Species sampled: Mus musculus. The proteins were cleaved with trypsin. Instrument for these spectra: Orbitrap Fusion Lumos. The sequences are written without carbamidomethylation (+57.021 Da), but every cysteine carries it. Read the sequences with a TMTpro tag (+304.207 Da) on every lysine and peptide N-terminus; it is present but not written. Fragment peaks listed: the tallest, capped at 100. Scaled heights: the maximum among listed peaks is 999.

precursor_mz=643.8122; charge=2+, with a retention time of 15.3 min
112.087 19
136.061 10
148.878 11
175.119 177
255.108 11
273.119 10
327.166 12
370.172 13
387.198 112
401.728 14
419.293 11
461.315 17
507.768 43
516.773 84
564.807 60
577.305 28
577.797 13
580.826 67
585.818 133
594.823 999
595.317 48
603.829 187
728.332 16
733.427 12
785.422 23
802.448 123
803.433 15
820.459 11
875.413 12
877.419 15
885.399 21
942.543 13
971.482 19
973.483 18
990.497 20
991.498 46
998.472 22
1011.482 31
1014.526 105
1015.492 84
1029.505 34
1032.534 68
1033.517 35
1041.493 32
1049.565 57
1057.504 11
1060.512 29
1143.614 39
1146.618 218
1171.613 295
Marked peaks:
594.82 → precursor-H3PO4^2
175.12 → y1
802.45 → b5-H3PO4
387.20 → y3
1014.53 → b7-H3PO4
507.77 → b7-H3PO4^2
112.09 → R-NH3 immonium
461.32 → b1
728.33 → y7-H3PO4
401.73 → b5-H3PO4^2
370.17 → y3-NH3
733.43 → b4
273.12 → y2-NH3
Interpretation: RNTGS[+79.9663]PDR
Est. probability: 0.99
Close rivals: none close
Modified residues: phosphorylation on S5 | Formula: C42[13C]7H85N16[15N]2O20P | Calculated monoisotopic mass: 1285.6101 Da | Precursor mass error: -0.2 ppm | Explained intensity: 47% | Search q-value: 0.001 | Taxon: Mus musculus